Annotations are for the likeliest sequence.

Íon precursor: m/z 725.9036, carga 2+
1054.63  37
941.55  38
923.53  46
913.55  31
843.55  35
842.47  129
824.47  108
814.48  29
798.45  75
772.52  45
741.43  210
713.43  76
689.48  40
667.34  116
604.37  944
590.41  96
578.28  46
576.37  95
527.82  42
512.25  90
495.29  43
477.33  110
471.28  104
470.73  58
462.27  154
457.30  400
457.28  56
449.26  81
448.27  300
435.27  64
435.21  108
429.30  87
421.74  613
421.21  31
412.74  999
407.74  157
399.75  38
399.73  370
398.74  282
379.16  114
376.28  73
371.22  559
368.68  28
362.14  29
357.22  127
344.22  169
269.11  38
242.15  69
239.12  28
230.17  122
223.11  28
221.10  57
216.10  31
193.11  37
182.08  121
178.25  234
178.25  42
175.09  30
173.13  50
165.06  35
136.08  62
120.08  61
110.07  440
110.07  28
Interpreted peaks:
ion	m/z
b5-H2O(2+)	412.74
b3	604.37
b5(2+)	421.74
immonium H	110.07
b2	457.30
b4	741.43
b1	344.22
b6-H2O(2+)	462.27
b5	842.47
cleaved tag	230.17
y1	182.08
y3-H2O	379.16
b5-H2O	824.47
b6(2+)	471.28
a3	576.37
a2	429.30
a4	713.43
internal IQ	242.15
immonium Y	136.08
immonium F	120.08
internal HT-H2O	221.10
b6-H2O	923.53
b7(2+)	527.82
y2	269.11
b6	941.55
b7	1054.63
a6	913.55
internal QS	216.10
a5	814.48
internal HT	239.12
Putative IDs:
* [TMT6plex]-NLFHTVIQSY (secure, 99%)
Modified residues: a TMT 6/10/11-plex tag on the N-terminus; Formula: C65[13C]4H104N15[15N]O18; Monoisotopic mass: 1449.7819 Da; Intensity explained: 61%; Bond coverage: 9 of 9; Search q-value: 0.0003; Precursor neutral mass: 1449.793 Da; Cleavage: one end was not made by the enzyme; Residues the ladder does not order: none

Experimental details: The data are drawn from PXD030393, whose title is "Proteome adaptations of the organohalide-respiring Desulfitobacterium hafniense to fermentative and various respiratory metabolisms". The sample comes from Desulfitobacterium hafniense DCB-2. Sample details: strain: DCB-2; material: cells; extract: OFF-Gel peptide fraction; fraction: 09. Digest: trypsin. MS/MS on Orbitrap Fusion Lumos, fragmentation by HCD.